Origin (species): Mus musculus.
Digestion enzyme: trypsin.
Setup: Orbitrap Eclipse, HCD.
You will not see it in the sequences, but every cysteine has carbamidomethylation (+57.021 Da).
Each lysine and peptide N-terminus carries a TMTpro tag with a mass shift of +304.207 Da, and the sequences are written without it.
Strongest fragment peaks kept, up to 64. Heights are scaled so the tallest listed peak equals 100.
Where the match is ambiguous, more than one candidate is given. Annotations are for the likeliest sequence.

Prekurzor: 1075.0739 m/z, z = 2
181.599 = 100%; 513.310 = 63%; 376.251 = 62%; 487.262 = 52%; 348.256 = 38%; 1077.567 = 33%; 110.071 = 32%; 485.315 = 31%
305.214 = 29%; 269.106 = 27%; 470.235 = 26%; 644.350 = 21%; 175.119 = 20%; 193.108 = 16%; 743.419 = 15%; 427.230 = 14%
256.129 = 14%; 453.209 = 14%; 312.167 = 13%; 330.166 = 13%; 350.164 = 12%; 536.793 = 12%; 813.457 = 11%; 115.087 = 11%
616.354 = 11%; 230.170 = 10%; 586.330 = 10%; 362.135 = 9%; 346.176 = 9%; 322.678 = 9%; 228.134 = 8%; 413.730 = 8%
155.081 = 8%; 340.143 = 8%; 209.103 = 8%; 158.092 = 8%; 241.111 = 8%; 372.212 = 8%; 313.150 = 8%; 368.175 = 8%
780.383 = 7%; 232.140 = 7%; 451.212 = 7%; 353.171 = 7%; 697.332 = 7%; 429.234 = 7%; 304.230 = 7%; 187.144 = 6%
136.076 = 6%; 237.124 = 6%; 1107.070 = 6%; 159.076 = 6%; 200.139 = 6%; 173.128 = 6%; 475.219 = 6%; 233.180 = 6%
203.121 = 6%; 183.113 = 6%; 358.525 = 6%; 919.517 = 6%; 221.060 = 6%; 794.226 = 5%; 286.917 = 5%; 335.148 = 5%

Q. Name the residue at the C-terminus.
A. The residue is arginine (R).

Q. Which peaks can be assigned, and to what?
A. y1 +R (175.119), y2 +G (232.140), y5 +PGT (487.262), y6 +V (586.330), y8 +VQ (813.457), y10 +YT (1077.567), b1 +A (376.251), b2 +H (513.310), b3 +M (644.350), b4 +V (743.419), y1-17 (158.092), y5-17 (470.235), a1 (348.256), a2 (485.315), a3 (616.354), PG internal (155.081), GT internal (159.076), VQ-28 internal (200.139), VQ internal (228.134), HM-28 internal (241.111), PGT internal (256.129), HM internal (269.106), PGTG internal (313.150), TLD internal (330.166), HMV internal (368.175), VTLD internal (429.234), imm(H) (110.071), imm(Y) (136.076), cleaved tag (305.214)

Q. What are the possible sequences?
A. AHMVTLDYTVQVPGTGR (0.99)

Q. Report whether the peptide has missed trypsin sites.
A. No.

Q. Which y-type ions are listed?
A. y1, y2, y5, y6, y8 and y10.